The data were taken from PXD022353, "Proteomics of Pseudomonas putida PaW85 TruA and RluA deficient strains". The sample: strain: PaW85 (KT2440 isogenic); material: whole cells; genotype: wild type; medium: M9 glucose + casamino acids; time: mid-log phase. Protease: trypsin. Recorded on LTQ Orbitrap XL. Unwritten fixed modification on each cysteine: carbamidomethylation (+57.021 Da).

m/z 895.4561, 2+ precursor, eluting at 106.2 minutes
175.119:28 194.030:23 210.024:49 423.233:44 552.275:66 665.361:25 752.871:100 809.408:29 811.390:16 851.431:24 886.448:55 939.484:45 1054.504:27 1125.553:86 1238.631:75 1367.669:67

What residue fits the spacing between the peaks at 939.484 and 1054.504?
The gap equals 115.020 and corresponds to aspartate (D), which has a residue mass of 115.027.

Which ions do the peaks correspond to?
175.119 (y1) | 811.390 (y7) | 939.484 (y8) | 1054.504 (y9) | 1125.553 (y10) | 1238.631 (y11) | 1367.669 (y12) | 752.871 (y13++) | 809.408 (y14++) | 423.233 (b4) | 552.275 (b5) | 665.361 (b6) | 851.431 (b8) | 886.448 (precursor-H2O++)

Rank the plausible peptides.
{"ATLHELADKYSVSAER": "99%"}

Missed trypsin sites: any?
1; cleavage was missed after K9.

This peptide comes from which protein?
RNA polymerase sigma factor RpoH (rpoH, Q7CCA6), residues 251 to 266.

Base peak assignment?
m/z 752.871 = y13++; the last 13 residues (HELADKYSVSAER), charge 2+.

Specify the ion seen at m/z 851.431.
The peak at m/z 851.431 comes from b8, that is, the first 8 residues (ATLHELAD), charge 1+.